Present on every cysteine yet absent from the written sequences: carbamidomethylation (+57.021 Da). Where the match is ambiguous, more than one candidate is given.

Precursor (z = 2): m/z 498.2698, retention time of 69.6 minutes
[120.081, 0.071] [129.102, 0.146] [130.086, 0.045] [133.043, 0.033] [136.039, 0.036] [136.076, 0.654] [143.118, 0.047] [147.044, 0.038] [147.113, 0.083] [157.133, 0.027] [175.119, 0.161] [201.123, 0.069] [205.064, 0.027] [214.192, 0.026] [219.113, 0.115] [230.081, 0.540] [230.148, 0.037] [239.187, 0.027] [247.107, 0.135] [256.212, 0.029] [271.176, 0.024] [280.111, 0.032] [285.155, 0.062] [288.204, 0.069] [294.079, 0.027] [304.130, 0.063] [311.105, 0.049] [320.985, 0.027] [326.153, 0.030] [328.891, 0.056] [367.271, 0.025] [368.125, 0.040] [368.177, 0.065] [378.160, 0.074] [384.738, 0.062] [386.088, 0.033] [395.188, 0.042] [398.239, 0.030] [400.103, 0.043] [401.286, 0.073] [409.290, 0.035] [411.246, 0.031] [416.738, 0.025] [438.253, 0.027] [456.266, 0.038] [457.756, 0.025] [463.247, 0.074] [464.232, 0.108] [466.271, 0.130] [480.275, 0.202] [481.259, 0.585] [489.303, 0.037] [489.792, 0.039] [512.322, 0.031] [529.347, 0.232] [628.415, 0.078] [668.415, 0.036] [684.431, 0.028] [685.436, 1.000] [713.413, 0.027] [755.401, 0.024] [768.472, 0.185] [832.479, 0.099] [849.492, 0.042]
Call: YM[+15.9949]GVQILR (0.99)
Molecular formula: C44H74N12O12S
Calculated monoisotopic mass: 994.5270 Da
Precursor mass error: -1.9 ppm
Bonds covered: 7 of 7
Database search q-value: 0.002
Measured neutral mass: 994.525 Da
Annotated peaks: imm(Y) at 136.08 | y1 at 175.12 | internal-M[+15.9949]G at 205.06 | b2-CH4SO at 247.11 | y2-NH3 at 271.18 | internal-GVQ at 285.16 | y2 at 288.20 | b3-CH4SO at 304.13 | b2 at 311.11 | b3 at 368.13 | y7-CH4SO++ at 384.74 | internal-GVQI at 398.24 | y3 at 401.29 | y7++ at 416.74 | p-CH4SO++ at 466.27 | y4-NH3 at 512.32 | y4 at 529.35 | y5 at 628.42 | y6-NH3 at 668.42 | y6 at 685.44 | y7-CH4SO at 768.47 | y7 at 832.48

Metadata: Experimental condition: organism: Nicotiana benthamiana. Protease used: trypsin. Instrument: Orbitrap Exploris 480 (fragmentation by HCD).